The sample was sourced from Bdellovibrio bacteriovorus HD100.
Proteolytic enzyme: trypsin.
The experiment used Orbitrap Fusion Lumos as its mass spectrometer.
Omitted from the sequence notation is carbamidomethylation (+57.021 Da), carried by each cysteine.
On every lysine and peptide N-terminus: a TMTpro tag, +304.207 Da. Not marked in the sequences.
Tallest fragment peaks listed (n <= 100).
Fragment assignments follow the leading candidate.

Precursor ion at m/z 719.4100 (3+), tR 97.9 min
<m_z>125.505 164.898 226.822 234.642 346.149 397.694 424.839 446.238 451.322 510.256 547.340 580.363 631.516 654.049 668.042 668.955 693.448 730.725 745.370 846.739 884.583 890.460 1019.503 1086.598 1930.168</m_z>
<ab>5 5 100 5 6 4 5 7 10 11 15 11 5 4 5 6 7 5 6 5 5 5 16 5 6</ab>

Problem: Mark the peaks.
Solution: 451.322 y1 +K, 580.363 y2 +E, 693.448 y3 +L, 547.340 b2 +EL, 890.460 b5 +PMD, 1019.503 b6 +E

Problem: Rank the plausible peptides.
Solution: {"ELPMDEIFAILEK": "99%"}

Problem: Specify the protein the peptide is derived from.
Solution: Translocation and assembly module TamB C-terminal domain-containing protein (Bd2494, Q6MKB2), residues 131 to 143.

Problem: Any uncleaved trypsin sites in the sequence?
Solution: No.

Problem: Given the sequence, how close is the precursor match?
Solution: m/z (calc) = 719.4105; error = -0.7 ppm.

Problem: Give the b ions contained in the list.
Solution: b2, b5 and b6.